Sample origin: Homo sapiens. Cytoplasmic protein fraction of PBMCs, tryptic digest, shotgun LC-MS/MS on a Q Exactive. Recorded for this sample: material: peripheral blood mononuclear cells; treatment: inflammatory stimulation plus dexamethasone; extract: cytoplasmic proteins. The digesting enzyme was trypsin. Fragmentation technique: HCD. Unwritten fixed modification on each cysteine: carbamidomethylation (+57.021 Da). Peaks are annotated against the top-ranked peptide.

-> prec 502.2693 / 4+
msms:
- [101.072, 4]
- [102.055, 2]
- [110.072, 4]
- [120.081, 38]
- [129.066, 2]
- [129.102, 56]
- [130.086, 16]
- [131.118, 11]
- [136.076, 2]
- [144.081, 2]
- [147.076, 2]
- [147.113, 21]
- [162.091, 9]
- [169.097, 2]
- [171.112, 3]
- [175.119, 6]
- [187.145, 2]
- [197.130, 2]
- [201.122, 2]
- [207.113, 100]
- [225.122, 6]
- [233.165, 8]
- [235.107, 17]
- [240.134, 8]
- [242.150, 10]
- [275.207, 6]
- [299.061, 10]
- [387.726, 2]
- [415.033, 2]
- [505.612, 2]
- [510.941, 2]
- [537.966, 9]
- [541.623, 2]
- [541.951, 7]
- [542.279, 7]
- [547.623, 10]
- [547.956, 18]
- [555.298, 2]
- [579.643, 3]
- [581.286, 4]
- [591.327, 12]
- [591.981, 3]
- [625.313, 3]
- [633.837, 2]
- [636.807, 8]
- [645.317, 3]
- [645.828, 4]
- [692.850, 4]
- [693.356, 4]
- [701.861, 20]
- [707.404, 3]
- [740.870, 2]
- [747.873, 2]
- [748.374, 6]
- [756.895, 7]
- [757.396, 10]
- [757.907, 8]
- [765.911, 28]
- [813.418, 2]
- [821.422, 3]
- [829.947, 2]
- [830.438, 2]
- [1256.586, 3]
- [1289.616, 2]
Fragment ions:
147.113	y1 +K
275.207	y2 +K
387.726	y6^2
581.286	y9^2 +EEE
1289.616	y10 +Q
645.317	y10^2
701.861	y11^2 +L
765.911	y12^2 +K
510.941	y12^3
829.947	y13^2 +Q
591.327	y14^3 +I
235.107	b2 +SF
129.102	y1-H2O
130.086	y1-NH3
636.807	y10-NH3^2
692.850	y11-H2O^2
693.356	y11-NH3^2
756.895	y12-H2O^2
757.396	y12-NH3^2
821.422	y13-NH3^2
207.113	a2
242.150	int IQ
101.072	Q immonium
102.055	E immonium
120.081	F immonium
Candidate peptides:
- SFIQKLQEEEDREVKK [99%]
Formula: C87H144N24O30 | Theoretical neutral mass: 2005.0480 Da | Matched intensity: 67% | Cleavages seen: 9 of 15 | From protein: Ras association domain-containing protein 2 (RASSF2, P50749) | Protein's organism: Homo sapiens | Stretches of unproven order: S1-F2, D11-V14